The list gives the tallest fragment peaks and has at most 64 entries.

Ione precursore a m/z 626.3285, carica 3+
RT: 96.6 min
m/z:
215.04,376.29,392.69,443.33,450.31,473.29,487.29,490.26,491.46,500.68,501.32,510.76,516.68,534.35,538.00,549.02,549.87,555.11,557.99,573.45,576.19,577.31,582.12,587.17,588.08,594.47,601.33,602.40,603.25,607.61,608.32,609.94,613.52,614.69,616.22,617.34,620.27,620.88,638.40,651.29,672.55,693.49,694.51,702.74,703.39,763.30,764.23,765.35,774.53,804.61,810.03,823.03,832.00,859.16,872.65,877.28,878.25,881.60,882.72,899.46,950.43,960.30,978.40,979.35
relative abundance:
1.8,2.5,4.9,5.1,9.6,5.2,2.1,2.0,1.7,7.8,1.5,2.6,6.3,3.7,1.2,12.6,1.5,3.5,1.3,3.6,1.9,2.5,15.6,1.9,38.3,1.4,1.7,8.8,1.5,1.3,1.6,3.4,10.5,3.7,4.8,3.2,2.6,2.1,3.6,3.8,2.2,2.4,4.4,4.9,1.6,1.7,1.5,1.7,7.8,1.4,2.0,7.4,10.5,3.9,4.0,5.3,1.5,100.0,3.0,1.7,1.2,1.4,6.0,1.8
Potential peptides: {"TLPSGC[Carbamidomethyl]FNTPSIEK[TMT6plex]P": 0.99}
Chemical formula: C80[13C]4H134N19[15N]O26S
Monoisotopic mass: 1875.9603 Da
Share of listed intensity explained: 53%
Backbone bonds with an ion: 9 of 14
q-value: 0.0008
Protein: Laminin subunit gamma-1 (LAMC1, P11047)
Position in protein: 1595-1609
Measured neutral mass: 1875.964 Da
Fragment ions:
y2	473.29
y3	602.40
y6++	450.31
y7++	500.68
y13++	832.00
b6	616.22
b7	763.30
b8	877.28
b9	978.40
b11++	582.12
b12++	638.40
b14++	881.60
y8-H2O++	549.02
y3 isotope	603.25
b8 isotope	878.25
b9 isotope	979.35

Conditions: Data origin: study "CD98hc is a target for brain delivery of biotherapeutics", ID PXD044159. The origin of the sample is Homo sapiens. The protease used was trypsin. MS/MS on Orbitrap Fusion, fragmentation by CID. Expect fragment mass errors of up to 0.5 m/z.